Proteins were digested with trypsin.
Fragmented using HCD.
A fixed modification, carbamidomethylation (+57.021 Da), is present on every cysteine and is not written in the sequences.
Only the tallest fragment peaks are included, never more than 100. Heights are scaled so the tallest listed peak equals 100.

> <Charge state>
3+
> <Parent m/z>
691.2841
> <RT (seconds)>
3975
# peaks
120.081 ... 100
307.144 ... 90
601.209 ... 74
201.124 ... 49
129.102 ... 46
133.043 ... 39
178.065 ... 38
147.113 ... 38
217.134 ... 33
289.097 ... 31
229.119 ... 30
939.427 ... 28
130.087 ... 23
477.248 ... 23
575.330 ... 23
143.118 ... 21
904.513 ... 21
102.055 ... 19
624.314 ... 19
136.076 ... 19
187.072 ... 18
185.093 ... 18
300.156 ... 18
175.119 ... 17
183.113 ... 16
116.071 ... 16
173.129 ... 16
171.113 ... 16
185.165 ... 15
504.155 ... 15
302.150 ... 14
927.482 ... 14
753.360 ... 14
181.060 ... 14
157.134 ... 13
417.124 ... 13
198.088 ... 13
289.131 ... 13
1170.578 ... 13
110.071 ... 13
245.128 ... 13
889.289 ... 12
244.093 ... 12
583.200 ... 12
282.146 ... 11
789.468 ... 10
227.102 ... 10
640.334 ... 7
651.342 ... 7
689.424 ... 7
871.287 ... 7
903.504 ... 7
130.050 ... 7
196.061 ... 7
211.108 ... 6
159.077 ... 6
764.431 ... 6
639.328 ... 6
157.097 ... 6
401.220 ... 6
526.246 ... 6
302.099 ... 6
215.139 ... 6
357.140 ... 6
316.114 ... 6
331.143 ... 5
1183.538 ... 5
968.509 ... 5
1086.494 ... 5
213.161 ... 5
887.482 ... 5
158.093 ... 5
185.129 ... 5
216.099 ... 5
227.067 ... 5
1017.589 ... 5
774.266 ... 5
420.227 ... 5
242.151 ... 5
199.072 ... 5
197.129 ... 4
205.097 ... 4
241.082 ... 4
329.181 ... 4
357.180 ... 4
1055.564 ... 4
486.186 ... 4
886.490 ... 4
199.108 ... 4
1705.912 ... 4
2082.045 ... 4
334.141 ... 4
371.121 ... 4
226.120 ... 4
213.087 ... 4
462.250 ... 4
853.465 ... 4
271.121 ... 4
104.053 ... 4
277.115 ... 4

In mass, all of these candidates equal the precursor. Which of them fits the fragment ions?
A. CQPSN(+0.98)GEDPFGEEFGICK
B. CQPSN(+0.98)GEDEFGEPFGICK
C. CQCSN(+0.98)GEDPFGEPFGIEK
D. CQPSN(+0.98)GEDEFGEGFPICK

Which one? A, CQPSN(+0.98)GEDPFGEEFGICK. In terms of matched b and y ions, the counts are 12 for A, 9 for B, 2 for C and 7 for D.

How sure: 0.99
Annotated peaks: {"102.055": "Imm-E", "120.081": "Imm-F", "129.102": "y1-H2O", "130.087": "y1-NH3", "133.043": "a1", "147.113": "y1", "289.097": "b2", "289.131": "y2-H2O", "302.099": "N(+0.98)GE internal", "302.150": "PFG internal", "307.144": "y2", "316.114": "GEE internal", "331.143": "GIC internal", "334.141": "FGE internal", "357.140": "PSN(+0.98)G internal", "417.124": "N(+0.98)GED internal", "420.227": "y3", "477.248": "y4", "486.186": "PSN(+0.98)GE internal", "601.209": "PSN(+0.98)GED internal", "624.314": "y5", "753.360": "y6", "774.266": "b7", "871.287": "b8-H2O", "889.289": "b8", "939.427": "y8", "1086.494": "y9", "1183.538": "y10"}